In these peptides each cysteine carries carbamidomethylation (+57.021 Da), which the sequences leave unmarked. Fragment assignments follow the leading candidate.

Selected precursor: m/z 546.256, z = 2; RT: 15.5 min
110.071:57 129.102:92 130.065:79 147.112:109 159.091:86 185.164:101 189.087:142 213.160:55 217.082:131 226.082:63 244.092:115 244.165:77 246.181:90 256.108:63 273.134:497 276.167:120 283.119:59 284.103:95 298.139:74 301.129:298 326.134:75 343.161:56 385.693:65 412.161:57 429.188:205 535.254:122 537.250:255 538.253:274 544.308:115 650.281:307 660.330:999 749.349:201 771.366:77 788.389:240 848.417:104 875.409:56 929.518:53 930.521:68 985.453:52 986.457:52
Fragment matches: y1 +K 147.112, y2 +V 246.181, y4 +CE 535.254, y5 +D 650.281, y6 +V 749.349, y7 +V 848.417, b2 +QD 244.092, b3 +V 343.161, y1-H2O 129.102, b2-H2O 226.082, b3-NH3 326.134, precursor-H2O++ 537.250
Candidate: QDVVDCEVK
How sure: high
Molecular formula: C44H74N12O18S | Backbone bonds with an ion: 6 of 8

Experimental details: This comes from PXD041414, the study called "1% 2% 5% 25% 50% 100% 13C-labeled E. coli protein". The biological material was derived from Escherichia coli. The protease here was trypsin. Spectra were acquired by HCD fragmentation; the instrument was Orbitrap Fusion.